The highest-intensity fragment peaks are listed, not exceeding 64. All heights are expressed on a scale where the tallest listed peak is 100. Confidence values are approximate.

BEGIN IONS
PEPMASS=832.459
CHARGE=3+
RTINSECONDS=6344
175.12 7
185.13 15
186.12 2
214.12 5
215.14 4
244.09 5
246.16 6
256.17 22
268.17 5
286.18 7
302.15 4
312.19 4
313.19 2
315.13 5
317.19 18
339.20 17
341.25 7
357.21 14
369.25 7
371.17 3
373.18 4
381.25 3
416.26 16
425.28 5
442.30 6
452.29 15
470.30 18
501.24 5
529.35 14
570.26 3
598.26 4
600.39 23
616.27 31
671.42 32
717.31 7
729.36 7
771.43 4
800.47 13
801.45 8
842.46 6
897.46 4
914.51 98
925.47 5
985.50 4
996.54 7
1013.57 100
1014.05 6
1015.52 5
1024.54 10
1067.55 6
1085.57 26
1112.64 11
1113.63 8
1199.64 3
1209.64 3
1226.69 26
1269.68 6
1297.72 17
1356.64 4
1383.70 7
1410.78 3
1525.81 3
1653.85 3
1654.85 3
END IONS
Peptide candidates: {"LAALTPGFAGADIANVVNEAALVAAR": "99%"}
PTMs: none
Chemical formula: C111H183N31O34
Theoretical neutral mass: 2494.3544 Da
Protein's organism: Sordaria macrospora
Residues whose order the peaks leave open: L1-A2, P6-F8, A9-D12
Marked peaks: 1013.57 (y10) | 914.51 (y9) | 671.42 (y7) | 1226.69 (y12) | 1085.57 (b12) | 600.39 (y6) | 256.17 (b3) | 317.19 (y3) | 470.30 (b5) | 1297.72 (y13) | 416.26 (y4) | 185.13 (b2) | 452.29 (b5-H2O) | 529.35 (y5) | 357.21 (int(AALT)) | 800.47 (y8) | 1112.64 (y11) | 996.54 (y10-NH3) | 175.12 (y1) | 369.25 (b4) | 341.25 (a4) | 286.18 (int(ALT)) | 442.30 (a5) | 1067.55 (b12-H2O) | 246.16 (y2) | 1269.68 (b14) | 315.13 (int(NEA)) | 244.09 (int(NE)) | 501.24 (int(PGFAGA)) | 268.17 (int(ALT-H2O)) | 214.12 (int(NV)) | 771.43 (b8) | 312.19 (int(LTP)) | 215.14 (int(LT)) | 302.15 (int(PGF)) | 373.18 (int(PGFA)) | 186.12 (int(NV-CO)) | 313.19 (int(NVV))

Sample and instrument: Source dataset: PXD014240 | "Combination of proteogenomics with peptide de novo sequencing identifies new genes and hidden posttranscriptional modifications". Sample source (organism): Sordaria macrospora. Experimental condition: strain: R19027 (wild type); genotype: wild type; genome: PRJNA391581; material: mycelium; time: 7 days; medium: BMM liquid medium; method: trypsin digestion, pH 8. Enzyme used for proteolysis: trypsin.